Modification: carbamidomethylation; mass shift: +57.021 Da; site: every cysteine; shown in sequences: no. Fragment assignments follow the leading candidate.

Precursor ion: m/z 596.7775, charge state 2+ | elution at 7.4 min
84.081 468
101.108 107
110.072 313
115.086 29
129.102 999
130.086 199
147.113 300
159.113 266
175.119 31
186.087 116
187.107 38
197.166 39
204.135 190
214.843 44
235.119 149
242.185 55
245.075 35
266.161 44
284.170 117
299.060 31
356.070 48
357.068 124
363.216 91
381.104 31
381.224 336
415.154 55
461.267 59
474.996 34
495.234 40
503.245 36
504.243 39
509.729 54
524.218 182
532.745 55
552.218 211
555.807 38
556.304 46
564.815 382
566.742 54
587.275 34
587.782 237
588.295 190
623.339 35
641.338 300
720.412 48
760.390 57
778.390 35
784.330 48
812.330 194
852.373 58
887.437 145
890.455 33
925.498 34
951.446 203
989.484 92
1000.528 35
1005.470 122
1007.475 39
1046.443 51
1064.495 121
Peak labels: y(1) +K = 147.113, y(2) +H = 284.170, y(3) +P = 381.224, y(5) +PY = 641.338, y(6) +H = 778.390, y(8) +ND = 1007.475, y(8)(2+) = 504.243, b(2) +AN = 186.087, b(4) +ND = 415.154, b(5) +H = 552.218, b(7) +PY = 812.330, b(9) +PH = 1046.443, y(1)-18 = 129.102, y(1)-17 = 130.086, y(2)-18 = 266.161, y(3)-18 = 363.216, y(8)-18(2+) = 495.234, a(5) = 524.218, a(7) = 784.330, immonium K-17 = 84.081, immonium K = 101.108, immonium H = 110.072
Putative peptide: ANNDHPYPHK (firm)
Mass error: -1.4 ppm
Matched intensity: 56%
Protein: Lysine--tRNA ligase (100114247, A0A7M7IQY8)
Organism: Nasonia vitripennis
Stretches of unproven order: A1-N2, N3-D4, P6-Y7

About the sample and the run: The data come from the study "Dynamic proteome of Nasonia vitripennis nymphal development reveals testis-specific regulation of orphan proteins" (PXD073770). Organism of origin: Nasonia vitripennis. The digesting enzyme was trypsin. The instrument was Q Exactive HF.